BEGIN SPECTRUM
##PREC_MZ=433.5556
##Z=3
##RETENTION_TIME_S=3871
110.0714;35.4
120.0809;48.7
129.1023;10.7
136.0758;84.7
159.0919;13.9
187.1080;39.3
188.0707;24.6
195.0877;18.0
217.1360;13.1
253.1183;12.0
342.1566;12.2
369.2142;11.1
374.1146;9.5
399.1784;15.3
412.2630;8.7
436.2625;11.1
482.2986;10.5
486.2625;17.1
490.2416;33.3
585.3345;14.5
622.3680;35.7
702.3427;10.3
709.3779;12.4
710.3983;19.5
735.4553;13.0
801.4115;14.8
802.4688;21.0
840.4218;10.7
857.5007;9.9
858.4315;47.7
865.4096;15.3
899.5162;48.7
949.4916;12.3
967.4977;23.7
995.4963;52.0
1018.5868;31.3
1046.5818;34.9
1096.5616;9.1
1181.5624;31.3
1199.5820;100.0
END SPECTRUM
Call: VSRLESEVGHW (prob. 99%)
Mods: none; Error: +2.7 ppm; Observed mass: 1297.645 Da; Residues the ladder does not order: R3-E5, S6-E7, H10-W11
Peak annotations: imm(H) (110.0714), imm(W) (159.0919), b2 (187.1080), y2 (342.1566), y3 (399.1784), b5 (585.3345), b7 (801.4115), y10-H2O (1181.5624), y10 (1199.5820)

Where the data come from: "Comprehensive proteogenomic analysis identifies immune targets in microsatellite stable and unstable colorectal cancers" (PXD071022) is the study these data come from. The sample was sourced from Homo sapiens. The sample: material: primary tumor tissue (colon); clinical group: colorectal adenocarcinoma; extract: HLA class I peptides (W6/32 immunoprecipitation). These are peptides measured without any protease digest. Measured on Orbitrap Ascend.